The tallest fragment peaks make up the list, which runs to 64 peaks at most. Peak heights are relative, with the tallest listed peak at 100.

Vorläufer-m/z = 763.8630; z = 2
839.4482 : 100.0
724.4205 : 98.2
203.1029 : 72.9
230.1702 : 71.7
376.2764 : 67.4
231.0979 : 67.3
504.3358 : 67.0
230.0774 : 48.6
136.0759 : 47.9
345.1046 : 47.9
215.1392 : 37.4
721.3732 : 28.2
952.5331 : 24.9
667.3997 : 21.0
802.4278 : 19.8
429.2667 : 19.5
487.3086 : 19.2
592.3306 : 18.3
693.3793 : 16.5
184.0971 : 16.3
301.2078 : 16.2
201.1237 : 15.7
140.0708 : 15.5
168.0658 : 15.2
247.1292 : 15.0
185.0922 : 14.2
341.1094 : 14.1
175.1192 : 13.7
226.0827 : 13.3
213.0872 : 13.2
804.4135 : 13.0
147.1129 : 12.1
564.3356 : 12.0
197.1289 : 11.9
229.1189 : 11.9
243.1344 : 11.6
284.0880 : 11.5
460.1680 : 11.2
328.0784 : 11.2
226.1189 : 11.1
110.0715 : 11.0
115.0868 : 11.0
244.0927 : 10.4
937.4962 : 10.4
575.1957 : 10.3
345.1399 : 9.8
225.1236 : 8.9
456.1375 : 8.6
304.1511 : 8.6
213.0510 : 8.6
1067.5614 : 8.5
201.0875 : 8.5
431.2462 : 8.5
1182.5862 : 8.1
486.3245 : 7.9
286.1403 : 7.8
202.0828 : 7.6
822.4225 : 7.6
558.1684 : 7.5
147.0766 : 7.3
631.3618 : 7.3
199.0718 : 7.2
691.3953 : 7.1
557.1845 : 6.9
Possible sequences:
#1 TENDDIDGYQK(tmt) 0.99
Precursor mass error: +1.0 ppm | Share of listed intensity explained: 66% | Bond coverage: 9 of 10 | Taxon: Drosophila melanogaster | Order taken from the database: T1-E2
Ions assigned: 839.45 (y5) | 724.42 (y4) | 203.10 (a2) | 230.17 (cleaved tag) | 376.28 (y1) | 231.10 (b2) | 504.34 (y2) | 230.08 (internal ND) | 136.08 (immonium Y) | 345.10 (internal NDD) | 952.53 (y6) | 667.40 (y3) | 487.31 (y2-NH3) | 201.12 (internal DI-CO) | 226.08 (internal EN-H2O) | 213.09 (b2-H2O) | 229.12 (internal DI) | 460.17 (b4) | 244.09 (internal EN) | 575.20 (b5) | 345.14 (b3) | 1067.56 (y7) | 1182.59 (y8) | 486.32 (y2-H2O) | 286.14 (internal IDG) | 202.08 (internal ND-CO) | 822.42 (y5-NH3) | 558.17 (b5-NH3) | 557.18 (b5-H2O)

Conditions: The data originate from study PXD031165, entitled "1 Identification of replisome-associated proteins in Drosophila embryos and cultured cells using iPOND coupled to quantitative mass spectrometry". The sample is from Drosophila melanogaster. Sample details: extract: iPOND streptavidin pull-down of EdU-labelled nascent chromatin; multiplexed conditions: EdU pulse and thymidine chase replicates. Digestion: trypsin. These are HCD spectra.